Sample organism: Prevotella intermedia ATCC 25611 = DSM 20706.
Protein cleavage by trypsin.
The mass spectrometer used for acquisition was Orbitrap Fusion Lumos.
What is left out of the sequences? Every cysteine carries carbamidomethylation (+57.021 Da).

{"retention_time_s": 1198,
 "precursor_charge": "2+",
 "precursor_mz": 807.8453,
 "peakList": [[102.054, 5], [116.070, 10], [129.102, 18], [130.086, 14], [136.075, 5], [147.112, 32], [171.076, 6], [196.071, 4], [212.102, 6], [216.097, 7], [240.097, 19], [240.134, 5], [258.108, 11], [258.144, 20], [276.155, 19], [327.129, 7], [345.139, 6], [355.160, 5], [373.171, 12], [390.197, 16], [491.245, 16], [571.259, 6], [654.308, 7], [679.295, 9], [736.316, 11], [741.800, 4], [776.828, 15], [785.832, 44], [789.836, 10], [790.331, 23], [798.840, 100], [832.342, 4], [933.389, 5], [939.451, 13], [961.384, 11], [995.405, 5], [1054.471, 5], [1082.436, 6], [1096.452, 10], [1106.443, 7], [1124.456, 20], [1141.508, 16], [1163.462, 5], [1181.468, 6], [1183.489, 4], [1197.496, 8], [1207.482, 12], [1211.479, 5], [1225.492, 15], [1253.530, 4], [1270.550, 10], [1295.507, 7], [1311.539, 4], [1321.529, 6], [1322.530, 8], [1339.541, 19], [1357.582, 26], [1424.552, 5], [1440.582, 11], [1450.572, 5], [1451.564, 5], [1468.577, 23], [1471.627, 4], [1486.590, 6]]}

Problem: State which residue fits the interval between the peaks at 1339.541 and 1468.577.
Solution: A difference of 129.036 is observed; it matches glutamate (E), residue mass 129.043.

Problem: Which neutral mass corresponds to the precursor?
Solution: That works out to 1613.676 Da: (m/z − 1.00728) × 2.

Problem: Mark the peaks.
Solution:
immonium E 102.05
a(1) 116.07
y(1)-H2O 129.10
y(1)-NH3 130.09
immonium Y 136.08
y(1) 147.11
int(TN) 216.10
b(2)-H2O 240.10
b(2) 258.11
y(2)-H2O 258.14
y(2) 276.16
b(3)-H2O 327.13
b(3) 345.14
y(3)-NH3 373.17
y(3) 390.20
y(4) 491.25
y(9)++ 571.26
y(5) 654.31
y(11)++ 679.30
y(12)++ 736.32
prec-H2O++ 798.84
b(7) 832.34
a(8) 933.39
y(7) 939.45
b(8) 961.38
y(8) 1054.47
a(9) 1096.45
b(9)-H2O 1106.44
b(9) 1124.46
y(9) 1141.51
a(10) 1197.50
b(10)-H2O 1207.48
b(10) 1225.49
y(10)-NH3 1253.53
y(10) 1270.55
a(11) 1311.54
b(11)-H2O 1321.53
b(11)-H2O isotope 1322.53
b(11) 1339.54
y(11) 1357.58
a(12) 1440.58
b(12)-H2O 1450.57
b(12)-NH3 1451.56
b(12) 1468.58
y(12) 1471.63

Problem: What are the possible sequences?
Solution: {"[+42.0106]-TNSESDREYTNEK": 0.90}

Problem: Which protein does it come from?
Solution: BACON domain-containing protein (CTM59_04120, A0A2M8TMX7), residues 301 to 313; the same sequence is also encoded elsewhere (other genes: 7).